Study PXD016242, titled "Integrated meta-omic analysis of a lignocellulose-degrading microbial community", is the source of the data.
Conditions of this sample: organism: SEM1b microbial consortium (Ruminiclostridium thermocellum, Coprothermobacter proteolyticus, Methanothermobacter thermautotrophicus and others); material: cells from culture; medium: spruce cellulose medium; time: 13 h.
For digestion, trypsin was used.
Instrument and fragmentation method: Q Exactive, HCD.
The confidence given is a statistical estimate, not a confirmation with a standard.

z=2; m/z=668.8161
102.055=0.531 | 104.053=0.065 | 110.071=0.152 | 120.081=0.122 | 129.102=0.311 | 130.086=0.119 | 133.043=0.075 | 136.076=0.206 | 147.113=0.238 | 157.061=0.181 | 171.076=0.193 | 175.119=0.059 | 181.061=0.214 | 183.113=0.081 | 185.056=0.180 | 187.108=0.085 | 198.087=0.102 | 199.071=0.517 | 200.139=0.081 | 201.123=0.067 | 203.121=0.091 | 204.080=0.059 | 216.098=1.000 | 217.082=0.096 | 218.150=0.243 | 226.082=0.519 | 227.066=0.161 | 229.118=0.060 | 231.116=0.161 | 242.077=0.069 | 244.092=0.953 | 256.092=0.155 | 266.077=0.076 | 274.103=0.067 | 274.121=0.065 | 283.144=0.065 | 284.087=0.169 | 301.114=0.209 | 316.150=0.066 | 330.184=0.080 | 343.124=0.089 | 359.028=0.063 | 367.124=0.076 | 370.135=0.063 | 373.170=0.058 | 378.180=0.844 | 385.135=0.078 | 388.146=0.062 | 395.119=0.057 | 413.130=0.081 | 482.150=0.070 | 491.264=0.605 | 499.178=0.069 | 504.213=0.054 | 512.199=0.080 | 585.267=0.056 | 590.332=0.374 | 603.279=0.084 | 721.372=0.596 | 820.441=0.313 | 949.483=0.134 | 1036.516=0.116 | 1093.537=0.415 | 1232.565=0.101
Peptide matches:
#1 NEGSEVMVIC(cam)AK (prob. 99%)
Calculated mass: 1335.6163 Da | Mass error: +1.0 ppm | Intensity explained: 79% | Bonds covered: 10 of 11 | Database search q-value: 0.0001 | Protein's organism: Acetivibrio thermocellus | Order not shown by the fragments: N1-E2
Fragment annotation: [(102.055, "imm. E"), (104.053, "imm. M"), (129.102, "y1-H2O"), (130.086, "y1-NH3"), (133.043, "imm. C(cam)"), (147.113, "y1"), (199.071, "int(SE-H2O)"), (200.139, "y2-H2O"), (201.123, "y2-NH3"), (203.121, "int(VM-CO)"), (216.098, "a2"), (217.082, "int(SE)"), (218.150, "y2"), (226.082, "b2-H2O"), (227.066, "b2-NH3"), (229.118, "int(EV)"), (231.116, "int(VM)"), (244.092, "b2"), (256.092, "int(EGS-H2O)"), (274.103, "int(EGS)"), (274.121, "int(IC(cam))"), (284.087, "b3-NH3"), (301.114, "b3"), (316.150, "int(SEV)"), (330.184, "int(VMV)"), (370.135, "b4-H2O"), (373.170, "int(GSEV)"), (378.180, "y3"), (388.146, "b4"), (491.264, "y4"), (499.178, "b5-H2O"), (590.332, "y5"), (603.279, "y11-NH3^2"), (721.372, "y6"), (820.441, "y7"), (949.483, "y8"), (1036.516, "y9"), (1093.537, "y10")]